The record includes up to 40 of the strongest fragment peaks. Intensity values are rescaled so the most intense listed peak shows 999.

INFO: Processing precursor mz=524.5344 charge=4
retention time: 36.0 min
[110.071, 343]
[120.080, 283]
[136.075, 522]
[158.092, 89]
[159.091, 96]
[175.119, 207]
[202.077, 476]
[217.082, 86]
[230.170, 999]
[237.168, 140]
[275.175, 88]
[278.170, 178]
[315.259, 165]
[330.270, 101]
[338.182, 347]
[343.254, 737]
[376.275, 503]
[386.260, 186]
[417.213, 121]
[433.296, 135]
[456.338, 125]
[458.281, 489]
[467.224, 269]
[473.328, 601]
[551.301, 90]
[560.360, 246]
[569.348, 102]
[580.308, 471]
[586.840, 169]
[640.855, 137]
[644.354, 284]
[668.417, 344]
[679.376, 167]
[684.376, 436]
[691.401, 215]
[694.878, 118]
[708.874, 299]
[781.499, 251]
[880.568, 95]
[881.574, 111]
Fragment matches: 175.119 = y1, 338.182 = y2, 467.224 = y3, 580.308 = y4, 679.376 = y5, 640.855 = y8²⁺, 343.254 = b1, 569.348 = b3, 684.376 = b4, 586.840 = b6²⁺, 644.354 = b7²⁺, 708.874 = b8²⁺, 158.092 = y1-NH3, 315.259 = a1, 136.075 = immonium Y, 230.170 = cleaved tag
First choice: (tmt)-IPEDMK(tmt)DEVLEYR
Match confidence: 99%
Precursor error: +0.6 ppm | Intensity explained: 50% | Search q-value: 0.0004 | Observed mass: 2094.108 Da | Cleavage: one end was not made by the enzyme | Residues the ladder does not order: P2-E3

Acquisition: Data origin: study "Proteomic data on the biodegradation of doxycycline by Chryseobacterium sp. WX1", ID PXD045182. The sample derives from Chryseobacterium sp. P567. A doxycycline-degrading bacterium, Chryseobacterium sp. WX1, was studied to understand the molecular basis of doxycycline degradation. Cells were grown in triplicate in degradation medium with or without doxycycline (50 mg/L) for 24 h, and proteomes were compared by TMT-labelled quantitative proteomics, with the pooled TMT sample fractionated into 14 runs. Recorded for this sample: strain: WX1; material: cells; time: 24 h; medium: doxycycline degradation medium. Digestion protease: trypsin. MS2 spectra: HCD, acquired on Orbitrap Exploris 480.